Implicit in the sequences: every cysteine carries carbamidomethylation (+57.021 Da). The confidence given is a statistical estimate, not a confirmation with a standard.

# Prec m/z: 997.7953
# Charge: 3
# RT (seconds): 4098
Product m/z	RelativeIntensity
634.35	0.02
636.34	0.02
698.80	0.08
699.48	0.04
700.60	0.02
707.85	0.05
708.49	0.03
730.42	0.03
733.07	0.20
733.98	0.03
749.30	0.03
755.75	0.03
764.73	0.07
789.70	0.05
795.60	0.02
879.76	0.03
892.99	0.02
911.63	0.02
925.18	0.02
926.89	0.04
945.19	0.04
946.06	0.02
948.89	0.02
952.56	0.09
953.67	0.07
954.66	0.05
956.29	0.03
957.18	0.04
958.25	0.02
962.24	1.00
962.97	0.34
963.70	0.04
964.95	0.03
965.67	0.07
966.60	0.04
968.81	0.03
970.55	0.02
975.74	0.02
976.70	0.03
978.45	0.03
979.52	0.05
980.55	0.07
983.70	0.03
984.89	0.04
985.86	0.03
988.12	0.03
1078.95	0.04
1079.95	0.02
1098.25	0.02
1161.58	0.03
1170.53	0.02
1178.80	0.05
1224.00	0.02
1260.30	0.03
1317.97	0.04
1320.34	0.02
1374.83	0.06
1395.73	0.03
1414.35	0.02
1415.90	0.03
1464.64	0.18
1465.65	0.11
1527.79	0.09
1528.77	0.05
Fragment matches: {"y(12) 2+": 733.07, "y(12)": 1464.64, "y(12) 13C": 1465.65, "b(13)": 1527.79, "b(12)-H2O 2+": 698.80, "y(8)": 965.67, "b(23) 2+": 1374.83, "b(20) 2+": 1178.80, "b(13) 13C": 1528.77, "y(13) 2+": 789.70, "y(8) 13C": 966.60, "b(21) 2+": 1260.30, "b(6)": 730.42, "y(5)": 636.34, "b(15) 2+": 892.99}
Candidate peptides:
1. RTIDDEPVEETEIPCEISELYDNPK 0.99
Chemical formula: C127H199N31O50S
Precursor mass error: -2.1 ppm
Bond coverage: 8 of 24
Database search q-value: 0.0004
Protein's organism: Mus musculus
Order not shown by the fragments: R1-E6, P7-E12, P14-C15, E16-I17, S18-L20, D22-N23, P24-K25

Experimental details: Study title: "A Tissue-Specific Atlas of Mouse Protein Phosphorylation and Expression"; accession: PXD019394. Organism: Mus musculus. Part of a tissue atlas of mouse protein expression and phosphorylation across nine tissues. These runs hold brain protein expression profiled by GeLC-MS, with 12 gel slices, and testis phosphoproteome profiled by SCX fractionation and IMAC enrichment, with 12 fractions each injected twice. Conditions of this sample: run type: fraction series; material: brain; extract: whole proteome, in-gel tryptic digest; fraction: 10. Proteins were proteolysed with trypsin. Fragmentation: CID; instrument: LTQ Orbitrap. Fragment m/z values are accurate only to about 0.5.